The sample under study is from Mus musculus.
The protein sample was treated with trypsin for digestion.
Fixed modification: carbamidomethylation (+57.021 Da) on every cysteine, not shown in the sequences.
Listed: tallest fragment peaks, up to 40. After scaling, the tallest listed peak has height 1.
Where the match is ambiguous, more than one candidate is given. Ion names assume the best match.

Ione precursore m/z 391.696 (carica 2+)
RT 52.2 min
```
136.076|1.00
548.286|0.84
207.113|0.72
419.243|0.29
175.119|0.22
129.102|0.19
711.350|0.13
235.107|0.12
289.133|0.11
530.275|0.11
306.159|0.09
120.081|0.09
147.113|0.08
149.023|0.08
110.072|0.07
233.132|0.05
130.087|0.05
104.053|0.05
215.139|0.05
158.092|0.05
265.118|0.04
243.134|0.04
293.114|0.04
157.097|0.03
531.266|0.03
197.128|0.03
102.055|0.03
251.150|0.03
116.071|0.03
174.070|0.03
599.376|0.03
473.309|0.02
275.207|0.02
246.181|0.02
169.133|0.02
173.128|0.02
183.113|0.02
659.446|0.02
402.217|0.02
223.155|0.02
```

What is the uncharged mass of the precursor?
The neutral mass is 781.377 Da, from (m/z − 1.00728) × 2.

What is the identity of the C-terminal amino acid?
K, that is, lysine.

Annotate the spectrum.
147.113: y1, 548.286: y5, 711.350: y6, 235.107: b2, 129.102: y1-H2O, 130.087: y1-NH3, 402.217: y4-H2O, 531.266: y5-NH3, 207.113: a2, 104.053: Imm-M, 136.076: Imm-Y

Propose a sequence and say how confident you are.
AYQAAMK (strong, 85%)